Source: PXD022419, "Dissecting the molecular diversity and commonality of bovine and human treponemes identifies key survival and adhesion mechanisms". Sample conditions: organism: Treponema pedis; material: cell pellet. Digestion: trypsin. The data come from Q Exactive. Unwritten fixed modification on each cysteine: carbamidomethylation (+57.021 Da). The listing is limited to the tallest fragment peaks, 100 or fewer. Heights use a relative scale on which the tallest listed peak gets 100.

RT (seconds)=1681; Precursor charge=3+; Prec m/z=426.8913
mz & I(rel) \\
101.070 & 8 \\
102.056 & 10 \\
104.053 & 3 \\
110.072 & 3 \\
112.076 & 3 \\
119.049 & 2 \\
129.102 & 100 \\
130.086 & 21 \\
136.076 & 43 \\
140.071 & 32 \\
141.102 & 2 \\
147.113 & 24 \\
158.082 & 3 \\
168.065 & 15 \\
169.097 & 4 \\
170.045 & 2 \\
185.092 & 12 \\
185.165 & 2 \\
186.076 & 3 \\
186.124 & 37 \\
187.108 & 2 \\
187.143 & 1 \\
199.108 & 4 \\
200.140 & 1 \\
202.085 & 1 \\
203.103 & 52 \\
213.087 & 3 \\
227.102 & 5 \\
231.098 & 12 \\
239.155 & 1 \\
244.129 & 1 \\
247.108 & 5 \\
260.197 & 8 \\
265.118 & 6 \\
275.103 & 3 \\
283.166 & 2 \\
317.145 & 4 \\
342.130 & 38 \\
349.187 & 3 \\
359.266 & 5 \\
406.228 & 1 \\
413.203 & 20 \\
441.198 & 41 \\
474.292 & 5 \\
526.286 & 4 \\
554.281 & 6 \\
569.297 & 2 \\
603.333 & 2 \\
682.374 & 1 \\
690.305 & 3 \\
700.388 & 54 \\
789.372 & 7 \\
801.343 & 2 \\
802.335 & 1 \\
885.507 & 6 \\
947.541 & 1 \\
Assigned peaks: 147.113 y(1) +K, 260.197 y(2) +I, 359.266 y(3) +V, 474.292 y(4) +D, 603.333 y(5) +E, 700.388 y(6) +P, 885.507 y(8) +GK, 231.098 b(2) +TE, 129.102 y(1)-18, 130.086 y(1)-17, 682.374 y(6)-18, 406.228 y(7)-17^2, 213.087 b(2)-18, 203.103 a(2), 342.130 int(PED), 349.187 int(YGK), 441.198 int(PEDV), 554.281 int(PEDVI), 102.056 immonium E, 136.076 immonium Y
Best candidate: TEYGKPEDVIK
Estimated confidence: confident, 99%
Alternatives: n/a
Modified residues: none
Calculated mass: 1277.6503 Da
Precursor error: +1.4 ppm
Matched intensity: 68%
Protein: Ferritin (TPE_0821, S5ZL64)
Protein positions: 78-88
Neutral mass: 1277.652 Da
Order not fixed by the main ion series: T1-E2, G4-K5